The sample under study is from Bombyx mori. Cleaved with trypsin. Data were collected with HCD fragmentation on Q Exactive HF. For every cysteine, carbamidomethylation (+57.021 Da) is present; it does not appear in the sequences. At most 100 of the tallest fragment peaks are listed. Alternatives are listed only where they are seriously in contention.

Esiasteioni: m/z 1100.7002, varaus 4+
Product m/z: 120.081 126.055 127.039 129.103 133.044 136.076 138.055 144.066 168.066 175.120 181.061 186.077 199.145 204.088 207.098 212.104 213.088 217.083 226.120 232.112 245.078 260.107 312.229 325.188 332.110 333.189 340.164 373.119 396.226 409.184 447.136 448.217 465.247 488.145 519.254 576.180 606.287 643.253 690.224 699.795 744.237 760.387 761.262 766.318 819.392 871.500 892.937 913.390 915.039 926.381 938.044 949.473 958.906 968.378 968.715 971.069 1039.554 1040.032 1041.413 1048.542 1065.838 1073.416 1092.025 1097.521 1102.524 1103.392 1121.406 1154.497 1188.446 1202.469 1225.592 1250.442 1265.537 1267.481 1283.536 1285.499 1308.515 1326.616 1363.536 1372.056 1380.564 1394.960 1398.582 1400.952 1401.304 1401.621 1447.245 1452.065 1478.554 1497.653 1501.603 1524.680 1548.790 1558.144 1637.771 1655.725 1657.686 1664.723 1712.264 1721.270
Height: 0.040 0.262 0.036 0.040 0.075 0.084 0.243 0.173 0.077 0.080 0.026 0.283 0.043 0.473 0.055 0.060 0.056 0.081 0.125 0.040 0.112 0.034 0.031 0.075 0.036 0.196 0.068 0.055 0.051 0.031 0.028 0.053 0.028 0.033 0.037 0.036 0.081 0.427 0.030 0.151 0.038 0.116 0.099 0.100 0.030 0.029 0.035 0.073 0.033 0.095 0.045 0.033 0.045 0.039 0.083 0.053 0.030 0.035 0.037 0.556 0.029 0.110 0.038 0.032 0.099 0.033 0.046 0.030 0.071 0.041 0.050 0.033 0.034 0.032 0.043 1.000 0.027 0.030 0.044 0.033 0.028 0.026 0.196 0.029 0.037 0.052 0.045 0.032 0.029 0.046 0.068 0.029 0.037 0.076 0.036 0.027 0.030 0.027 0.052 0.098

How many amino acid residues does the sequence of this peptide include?
It has 38 residues.

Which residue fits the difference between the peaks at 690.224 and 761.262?
The residue mass of alanine (A) is 71.037, which matches the gap of 71.038.

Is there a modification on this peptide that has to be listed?
No modification to report.

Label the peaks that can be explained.
y1 175.120, y3 333.189, y4 448.217, y5 519.254, y6 606.287, y7 766.318, y8 913.390, y9 1073.416, y10 1188.446, y11 1285.499, y11(2+) 643.253, y12 1398.582, y12(2+) 699.795, y13 1497.653, y14 1657.686, b2 245.078, b3 332.110, b4 447.136, b5 576.180, b6 690.224, b7 761.262, b10 1121.406, b11 1250.442, b12 1363.536, b13 1478.554, b17(2+) 958.906, b21(2+) 1202.469, b24(2+) 1372.056, b25(2+) 1452.065, b26(2+) 1501.603, b27(2+) 1558.144, y11-18 1267.481, y12-18 1380.564, b7-17 744.237, b10-18 1103.392, a2 217.083, int PN 212.104, int DP 213.088, int CV-28 232.112, int CV 260.107, int PNQ 340.164, int PDC 373.119, int PDCD 488.145, immonium F 120.081, immonium C(cam) 133.044

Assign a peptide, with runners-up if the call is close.
1) DESDENACTVELDPNRAPDCDPNQCVLPDCFCSADGTR	99%

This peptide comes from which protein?
Very low-density lipoprotein receptor isoform 3 (Q1HQA4), residues 151 to 188 (shared; other genes: 1).

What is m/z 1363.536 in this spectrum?
The ion b12 accounts for m/z 1363.536: the first 12 residues (DESDENACTVEL), charge 1+.

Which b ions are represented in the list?
b2, b3, b4, b5, b6, b7, b10, b11, b12, b13, b17, b21, b24, b25, b26 and b27.

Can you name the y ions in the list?
y1, y3, y4, y5, y6, y7, y8, y9, y10, y11, y12, y13 and y14.